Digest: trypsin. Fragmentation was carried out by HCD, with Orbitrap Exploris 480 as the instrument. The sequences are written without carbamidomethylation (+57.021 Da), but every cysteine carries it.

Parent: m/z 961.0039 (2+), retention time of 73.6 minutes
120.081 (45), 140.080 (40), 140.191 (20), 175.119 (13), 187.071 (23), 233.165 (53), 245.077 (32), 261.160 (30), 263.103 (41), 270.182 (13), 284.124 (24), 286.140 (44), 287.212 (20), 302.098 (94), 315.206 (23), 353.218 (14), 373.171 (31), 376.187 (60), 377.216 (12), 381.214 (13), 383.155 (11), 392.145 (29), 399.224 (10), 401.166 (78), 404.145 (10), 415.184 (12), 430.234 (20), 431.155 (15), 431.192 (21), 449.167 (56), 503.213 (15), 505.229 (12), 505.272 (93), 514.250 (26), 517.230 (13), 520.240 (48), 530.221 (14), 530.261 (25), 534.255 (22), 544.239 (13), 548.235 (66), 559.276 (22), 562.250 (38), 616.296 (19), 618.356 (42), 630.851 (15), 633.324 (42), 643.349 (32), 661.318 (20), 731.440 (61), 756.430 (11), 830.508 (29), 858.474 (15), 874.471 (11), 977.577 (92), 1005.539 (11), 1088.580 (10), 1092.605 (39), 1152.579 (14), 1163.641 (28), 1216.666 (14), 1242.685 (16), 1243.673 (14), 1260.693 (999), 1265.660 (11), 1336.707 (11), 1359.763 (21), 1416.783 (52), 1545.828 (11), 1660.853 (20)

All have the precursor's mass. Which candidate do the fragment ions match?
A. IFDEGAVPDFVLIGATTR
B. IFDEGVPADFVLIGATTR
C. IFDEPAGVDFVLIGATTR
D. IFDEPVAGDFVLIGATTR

B

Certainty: firm
Fragment ions: 175.119 = y1; 377.216 = y3; 505.272 = y5; 618.356 = y6; 731.440 = y7; 830.508 = y8; 977.577 = y9; 1092.605 = y10; 1163.641 = y11; 1260.693 = y12; 630.851 = y12++; 1359.763 = y13; 1416.783 = y14; 1545.828 = y15; 1660.853 = y16; 261.160 = b2; 376.187 = b3; 505.229 = b4; 562.250 = b5; 661.318 = b6; 1242.685 = y12-H2O; 1243.673 = y12-NH3; 544.239 = b5-H2O; 233.165 = a2; 534.255 = a5; 633.324 = a6; 187.071 = internal EG; 245.077 = internal DE; 263.103 = internal FD; 284.124 = internal PAD; 286.140 = internal EGV; 302.098 = internal DEG; 392.145 = internal FDE; 401.166 = internal DEGV; 431.192 = internal PADF; 449.167 = internal FDEG; 530.261 = internal PADFV; 643.349 = internal PADFVL; 120.081 = immonium F
Looks chimeric with: LGEGTGAALM(ox)FPMVEAALK, charge 2, m/z 961.49; its peaks: 858.474 = y8; 1005.539 = y9; 1152.579 = y10; 1265.660 = y11; 1336.707 = y12